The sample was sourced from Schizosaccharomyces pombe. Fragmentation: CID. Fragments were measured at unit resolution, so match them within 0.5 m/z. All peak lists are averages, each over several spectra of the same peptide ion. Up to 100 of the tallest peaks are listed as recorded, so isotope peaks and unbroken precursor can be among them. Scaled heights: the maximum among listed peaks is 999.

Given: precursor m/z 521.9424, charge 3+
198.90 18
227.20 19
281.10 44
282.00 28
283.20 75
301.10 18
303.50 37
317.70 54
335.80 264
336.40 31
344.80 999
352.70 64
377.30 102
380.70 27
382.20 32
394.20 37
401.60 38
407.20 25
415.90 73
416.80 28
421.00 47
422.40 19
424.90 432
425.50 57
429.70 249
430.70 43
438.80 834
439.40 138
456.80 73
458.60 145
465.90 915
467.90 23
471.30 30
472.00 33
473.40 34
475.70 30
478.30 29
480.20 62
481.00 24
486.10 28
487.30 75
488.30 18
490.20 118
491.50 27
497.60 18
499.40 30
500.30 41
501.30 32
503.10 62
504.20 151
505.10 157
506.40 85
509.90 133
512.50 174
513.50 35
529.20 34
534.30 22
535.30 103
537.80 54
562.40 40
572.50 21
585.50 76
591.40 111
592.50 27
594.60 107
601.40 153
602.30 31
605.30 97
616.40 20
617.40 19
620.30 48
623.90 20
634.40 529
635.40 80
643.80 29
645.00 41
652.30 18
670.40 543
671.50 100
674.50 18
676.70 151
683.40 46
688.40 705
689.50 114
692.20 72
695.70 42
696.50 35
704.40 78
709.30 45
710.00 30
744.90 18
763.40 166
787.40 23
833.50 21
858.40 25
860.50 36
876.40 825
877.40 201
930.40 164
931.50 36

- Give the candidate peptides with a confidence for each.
  GDIHGPDALPTITTR
Confidence in the match: 99%

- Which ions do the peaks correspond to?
  344.80 y6++, 377.30 y3, 429.70 b9-H2O++, 438.80 b9++, 480.20 b5, 490.20 y4, 591.40 y5, 592.50 y5 isotope, 594.60 b12++, 670.40 y6-H2O, 671.50 y6-H2O isotope, 688.40 y6, 689.50 y6 isotope, 692.20 b7, 763.40 b8, 876.40 b9, 877.40 b9 isotope

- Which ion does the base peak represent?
  Ion y6++ is the peak at m/z 344.80: the last 6 residues (PTITTR), charge 2+.

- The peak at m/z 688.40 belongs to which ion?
  m/z 688.40, ion y6, the last 6 residues (PTITTR), charge 1+.

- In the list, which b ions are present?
  b5, b7, b8, b9 and b12.

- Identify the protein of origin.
  Small ribosomal subunit protein uS8m (mrps8, O74956), residues 48 to 62.